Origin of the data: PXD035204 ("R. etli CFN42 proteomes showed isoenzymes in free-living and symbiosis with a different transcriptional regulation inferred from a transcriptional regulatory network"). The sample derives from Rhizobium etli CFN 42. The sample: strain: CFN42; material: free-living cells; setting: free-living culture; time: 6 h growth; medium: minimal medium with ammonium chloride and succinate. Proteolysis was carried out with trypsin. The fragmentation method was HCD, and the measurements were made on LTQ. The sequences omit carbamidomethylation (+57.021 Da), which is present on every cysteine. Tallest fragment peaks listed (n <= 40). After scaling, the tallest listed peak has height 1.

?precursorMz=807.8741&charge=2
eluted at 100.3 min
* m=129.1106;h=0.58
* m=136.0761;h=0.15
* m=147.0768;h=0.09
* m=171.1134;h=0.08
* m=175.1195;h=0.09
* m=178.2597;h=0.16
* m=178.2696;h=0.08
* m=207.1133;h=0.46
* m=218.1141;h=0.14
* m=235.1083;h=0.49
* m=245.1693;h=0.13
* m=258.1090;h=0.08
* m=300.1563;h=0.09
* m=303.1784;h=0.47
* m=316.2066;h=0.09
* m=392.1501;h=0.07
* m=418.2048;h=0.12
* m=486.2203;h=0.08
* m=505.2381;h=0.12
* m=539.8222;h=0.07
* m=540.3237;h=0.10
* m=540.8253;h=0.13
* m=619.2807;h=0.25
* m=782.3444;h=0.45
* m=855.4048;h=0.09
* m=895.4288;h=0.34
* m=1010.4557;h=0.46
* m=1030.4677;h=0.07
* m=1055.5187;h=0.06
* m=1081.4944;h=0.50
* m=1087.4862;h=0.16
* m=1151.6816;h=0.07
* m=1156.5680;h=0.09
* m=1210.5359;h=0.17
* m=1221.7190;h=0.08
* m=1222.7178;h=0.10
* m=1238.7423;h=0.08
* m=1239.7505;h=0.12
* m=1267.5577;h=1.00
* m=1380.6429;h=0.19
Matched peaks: [(175.1195, "y1"), (303.1784, "y3"), (418.2048, "y4"), (505.2381, "y5"), (619.2807, "y6"), (782.3444, "y7"), (895.4288, "y8"), (1010.4557, "y9"), (1081.4944, "y10"), (1210.5359, "y11"), (1267.5577, "y12"), (1380.6429, "y13"), (235.1083, "b2"), (207.1133, "a2"), (171.1134, "int. IG"), (258.1090, "int. GEA"), (300.1563, "int. IGE"), (136.0761, "immonium Y")]
Candidates:
1. AYIGEADLYNSN[Deamidated]GAR (99%)
Modifications: deamidation on N12 | Theoretical neutral mass: 1613.7322 Da | Intensity explained: 68% | Protein match: Hypothetical conserved protein (RHE_PE00394, Q2K135) | Location: 38-52 | Protein's organism: Rhizobium etli | Measured neutral mass: 1613.734 Da | Residues whose order the peaks leave open: A1-Y2, G13-A14